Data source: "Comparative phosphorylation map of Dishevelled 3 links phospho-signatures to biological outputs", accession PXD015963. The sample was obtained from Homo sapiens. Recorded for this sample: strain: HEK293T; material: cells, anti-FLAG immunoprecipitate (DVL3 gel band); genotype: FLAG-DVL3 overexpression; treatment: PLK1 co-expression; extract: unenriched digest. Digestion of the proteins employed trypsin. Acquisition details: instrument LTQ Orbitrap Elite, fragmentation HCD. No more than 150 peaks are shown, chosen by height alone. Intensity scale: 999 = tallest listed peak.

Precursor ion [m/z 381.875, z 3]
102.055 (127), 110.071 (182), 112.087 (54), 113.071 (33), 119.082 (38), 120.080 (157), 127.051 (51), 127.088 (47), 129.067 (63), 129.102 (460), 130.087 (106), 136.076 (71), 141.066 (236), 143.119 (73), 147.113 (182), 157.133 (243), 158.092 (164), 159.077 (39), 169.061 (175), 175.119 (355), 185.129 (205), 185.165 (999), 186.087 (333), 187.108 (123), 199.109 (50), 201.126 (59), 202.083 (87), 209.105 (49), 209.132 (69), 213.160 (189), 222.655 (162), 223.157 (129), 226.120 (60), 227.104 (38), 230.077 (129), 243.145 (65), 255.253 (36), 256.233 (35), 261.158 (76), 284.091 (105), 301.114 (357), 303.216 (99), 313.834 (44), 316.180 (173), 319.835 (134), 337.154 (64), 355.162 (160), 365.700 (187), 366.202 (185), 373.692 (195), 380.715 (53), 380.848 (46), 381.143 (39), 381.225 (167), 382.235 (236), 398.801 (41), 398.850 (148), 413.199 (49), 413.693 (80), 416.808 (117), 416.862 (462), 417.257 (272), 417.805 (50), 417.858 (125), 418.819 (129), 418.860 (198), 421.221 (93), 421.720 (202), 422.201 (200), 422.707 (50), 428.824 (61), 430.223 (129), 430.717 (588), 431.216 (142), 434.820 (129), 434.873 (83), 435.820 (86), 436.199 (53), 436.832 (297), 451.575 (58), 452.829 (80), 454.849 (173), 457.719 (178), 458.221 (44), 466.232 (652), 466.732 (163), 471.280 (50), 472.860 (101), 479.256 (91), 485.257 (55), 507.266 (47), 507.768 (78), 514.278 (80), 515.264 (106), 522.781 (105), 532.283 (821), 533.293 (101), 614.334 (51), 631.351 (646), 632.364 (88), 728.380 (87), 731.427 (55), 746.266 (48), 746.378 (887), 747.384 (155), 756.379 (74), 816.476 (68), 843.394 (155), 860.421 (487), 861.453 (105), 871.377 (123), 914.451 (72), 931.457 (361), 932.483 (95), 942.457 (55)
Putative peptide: VIANDVDNKR
Conf.: very strong
Runners-up: none close
Modified residues: none
Chemical formula: C47H82N16O17
Share of listed intensity explained: 53%
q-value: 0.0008
Protein: RNA cytosine C(5)-methyltransferase NSUN2 (NSUN2, Q08J23)
Protein's organism: Homo sapiens
Neutral mass: 1142.603 Da
Order not fixed by the main ion series: none
Peak identities: 112.087: imm R-NH3, 157.133: internal IA-CO, 158.092: y1-NH3, 175.119: y1, 185.129: internal IA, 185.165: a2, 186.087: internal AN, 202.083: internal ND-CO, 209.132: y3++, 213.160: b2, 230.077: internal ND, 243.145: internal NK, 301.114: internal AND, 303.216: y2, 316.180: y5++, 373.692: y6++, 417.257: y3, 422.201: y7-NH3++, 430.717: y7++, 431.216: y7++ 13C, 457.719: y8-NH3++, 458.221: y8-NH3++ 13C, 466.232: y8++, 466.732: y8++ 13C, 485.257: b9++, 514.278: y4-H2O, 522.781: y9++, 532.283: y4, 631.351: y5, 746.378: y6, 747.384: y6 13C, 843.394: y7-NH3, 860.421: y7, 931.457: y8